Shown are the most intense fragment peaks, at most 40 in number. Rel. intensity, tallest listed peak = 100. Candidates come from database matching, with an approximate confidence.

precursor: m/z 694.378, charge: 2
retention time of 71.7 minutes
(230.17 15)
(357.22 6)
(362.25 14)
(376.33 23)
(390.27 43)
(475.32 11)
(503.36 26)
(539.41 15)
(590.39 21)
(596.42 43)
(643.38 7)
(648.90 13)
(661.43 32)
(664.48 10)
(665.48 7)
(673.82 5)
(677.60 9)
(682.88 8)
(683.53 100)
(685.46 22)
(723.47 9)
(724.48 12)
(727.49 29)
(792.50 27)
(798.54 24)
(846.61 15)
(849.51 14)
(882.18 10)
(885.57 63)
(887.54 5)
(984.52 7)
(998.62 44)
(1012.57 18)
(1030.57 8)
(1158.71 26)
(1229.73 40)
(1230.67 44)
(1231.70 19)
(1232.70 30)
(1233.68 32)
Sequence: [+229.1629]-C[+57.0215]ISAMGYK[+229.1629]
Probability: 99%
Formula: C55[13C]8H104N12[15N]2O16S2; Monoisotopic mass: 1386.7405 Da; Matched intensity: 53%; Bonds covered: 7 of 7; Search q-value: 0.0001; Protein match: Leupaxin (LPXN, O60711); Taxon: Homo sapiens; Residues whose order the peaks leave open: none
Fragment matches: a1 362.25; y1 376.33; b1 390.27; a2 475.32; b2 503.36; y2 539.41; b3 590.39; y3 596.42; b4-H2O 643.38; b4 661.43; prec-H2O++ 685.46; y4 727.49; b5 792.50; y5 798.54; b6 849.51; y6 885.57; a7 984.52; y7 998.62; b7 1012.57

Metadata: The sample was prepared from Homo sapiens. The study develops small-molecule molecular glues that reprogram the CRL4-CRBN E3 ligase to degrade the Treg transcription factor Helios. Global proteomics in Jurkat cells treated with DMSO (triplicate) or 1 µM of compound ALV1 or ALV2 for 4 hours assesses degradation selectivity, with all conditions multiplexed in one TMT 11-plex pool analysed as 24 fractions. Sample conditions: run type: fraction series; strain: Jurkat; material: cells; health: T-cell acute lymphoblastic leukemia cell line; time: 4 hours; tmt channels: vehicle (DMSO) x3, ALV1 1 µM, ALV2 1 µM; fraction: 12. Proteins were subjected to digestion with trypsin. Instrument: Orbitrap Fusion Lumos, CID. MS2 resolution: low (0.5 m/z tolerance).